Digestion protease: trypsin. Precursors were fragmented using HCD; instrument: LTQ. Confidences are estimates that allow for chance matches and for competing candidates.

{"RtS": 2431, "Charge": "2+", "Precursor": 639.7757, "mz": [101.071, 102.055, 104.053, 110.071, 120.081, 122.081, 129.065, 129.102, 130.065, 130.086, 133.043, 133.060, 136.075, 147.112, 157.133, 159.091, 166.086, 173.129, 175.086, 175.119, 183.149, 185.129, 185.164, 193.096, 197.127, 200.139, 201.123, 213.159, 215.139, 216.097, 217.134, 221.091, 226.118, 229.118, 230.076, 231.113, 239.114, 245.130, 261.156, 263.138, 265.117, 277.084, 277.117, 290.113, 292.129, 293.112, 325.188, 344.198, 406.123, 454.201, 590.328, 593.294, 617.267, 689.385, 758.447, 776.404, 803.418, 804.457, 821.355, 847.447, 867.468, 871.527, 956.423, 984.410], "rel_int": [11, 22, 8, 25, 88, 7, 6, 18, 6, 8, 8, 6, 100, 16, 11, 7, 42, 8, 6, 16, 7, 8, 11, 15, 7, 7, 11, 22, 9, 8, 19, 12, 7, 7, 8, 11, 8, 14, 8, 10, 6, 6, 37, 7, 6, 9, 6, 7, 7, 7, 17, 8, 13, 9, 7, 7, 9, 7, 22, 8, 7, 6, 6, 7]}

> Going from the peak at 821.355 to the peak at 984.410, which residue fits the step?
Here the gap is 163.055, a match for tyrosine (Y) with its residue mass of 163.063.

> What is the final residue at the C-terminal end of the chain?
Phenylalanine (F)

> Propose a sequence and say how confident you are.
1) HTSQYFGYEF	99%

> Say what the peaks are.
y1 166.09
b2 239.11
b4 454.20
b5 617.27
b7 821.36
b8 984.41
y2-H2O 277.12
a8 956.42
int GY-CO 193.10
int SQ 216.10
int GY 221.09
int YE-CO 265.12
int QY 292.13
int YE 293.11
Imm-Q 101.07
Imm-E 102.06
Imm-H 110.07
Imm-F 120.08
Imm-Y 136.08

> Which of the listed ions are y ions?
y1.